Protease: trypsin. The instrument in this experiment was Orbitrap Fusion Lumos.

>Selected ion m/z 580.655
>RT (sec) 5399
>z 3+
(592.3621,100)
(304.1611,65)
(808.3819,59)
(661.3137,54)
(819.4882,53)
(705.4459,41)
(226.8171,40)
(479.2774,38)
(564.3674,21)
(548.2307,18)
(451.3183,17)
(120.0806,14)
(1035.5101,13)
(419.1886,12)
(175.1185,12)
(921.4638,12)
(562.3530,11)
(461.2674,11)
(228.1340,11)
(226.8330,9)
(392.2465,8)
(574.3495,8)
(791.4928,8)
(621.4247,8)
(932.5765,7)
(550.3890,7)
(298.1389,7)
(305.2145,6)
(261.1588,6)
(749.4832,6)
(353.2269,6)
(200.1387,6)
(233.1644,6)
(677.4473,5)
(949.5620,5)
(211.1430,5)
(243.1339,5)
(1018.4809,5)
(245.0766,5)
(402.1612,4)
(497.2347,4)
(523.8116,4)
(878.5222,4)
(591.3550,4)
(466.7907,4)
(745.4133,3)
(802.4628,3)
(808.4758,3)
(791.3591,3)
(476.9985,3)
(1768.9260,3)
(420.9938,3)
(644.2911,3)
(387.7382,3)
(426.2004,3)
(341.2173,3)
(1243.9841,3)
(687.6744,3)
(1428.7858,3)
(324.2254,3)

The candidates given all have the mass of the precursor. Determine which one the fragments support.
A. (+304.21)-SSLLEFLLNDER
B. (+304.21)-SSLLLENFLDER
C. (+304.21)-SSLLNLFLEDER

C fits best.

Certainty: very high, 99%
Matched peaks:
m/z 120.0806: F immonium
m/z 175.1185: y1
m/z 200.1387: int. LN-CO
m/z 228.1340: int. LN
m/z 233.1644: int. LF-CO
m/z 243.1339: int. LE
m/z 245.0766: int. ED
m/z 261.1588: int. LF
m/z 304.1611: y2
m/z 305.2145: cleaved tag
m/z 341.2173: int. LLN
m/z 392.2465: b1
m/z 402.1612: y3-NH3
m/z 419.1886: y3
m/z 461.2674: b2-H2O
m/z 479.2774: b2
m/z 548.2307: y4
m/z 564.3674: a3
m/z 574.3495: b3-H2O
m/z 592.3621: b3
m/z 644.2911: y5-NH3
m/z 661.3137: y5
m/z 677.4473: a4
m/z 705.4459: b4
m/z 791.3591: y6-NH3
m/z 791.4928: a5
m/z 802.4628: b5-NH3
m/z 808.3819: y6
m/z 819.4882: b5
m/z 921.4638: y7
m/z 932.5765: b6
m/z 1018.4809: y8-NH3
m/z 1035.5101: y8